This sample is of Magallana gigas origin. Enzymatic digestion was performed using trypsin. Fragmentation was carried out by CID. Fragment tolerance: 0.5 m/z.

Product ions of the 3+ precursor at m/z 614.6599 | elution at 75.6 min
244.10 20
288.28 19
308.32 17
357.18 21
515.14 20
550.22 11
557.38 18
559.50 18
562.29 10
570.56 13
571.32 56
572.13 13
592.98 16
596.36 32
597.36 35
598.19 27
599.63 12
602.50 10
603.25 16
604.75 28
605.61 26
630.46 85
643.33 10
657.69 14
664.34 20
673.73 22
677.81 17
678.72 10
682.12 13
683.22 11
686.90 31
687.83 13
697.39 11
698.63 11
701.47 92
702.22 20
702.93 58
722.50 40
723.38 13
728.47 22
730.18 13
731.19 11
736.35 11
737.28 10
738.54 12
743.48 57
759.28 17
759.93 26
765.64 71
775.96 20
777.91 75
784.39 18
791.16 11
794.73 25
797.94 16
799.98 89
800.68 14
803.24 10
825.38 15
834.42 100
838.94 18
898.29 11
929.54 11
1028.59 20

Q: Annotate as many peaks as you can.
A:
288.28 → y2
630.46 → y5
701.47 → y6
929.54 → y8
686.90 → y12 2+
743.48 → y13 2+
799.98 → y14 2+
244.10 → b2
784.39 → b7
1028.59 → b9
571.32 → b10 2+
664.34 → b12 2+
728.47 → b13 2+
777.91 → b14 2+
834.42 → b15 2+
357.18 → b3 or b6 2+

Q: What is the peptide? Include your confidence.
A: NELIDKAEDIADQVLR
Chance of being right: 0.99
Next best: n/a

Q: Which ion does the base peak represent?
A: m/z 834.42 is b15 2+: the first 15 residues (NELIDKAEDIADQVL), charge 2+.

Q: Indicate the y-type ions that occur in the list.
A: y2, y5, y6, y8, y12, y13 and y14.

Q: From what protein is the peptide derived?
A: Surfeit locus protein 4 (CGI_10009644, K1PJP7), residues 5 to 20; number of other genes with the same peptide: 1.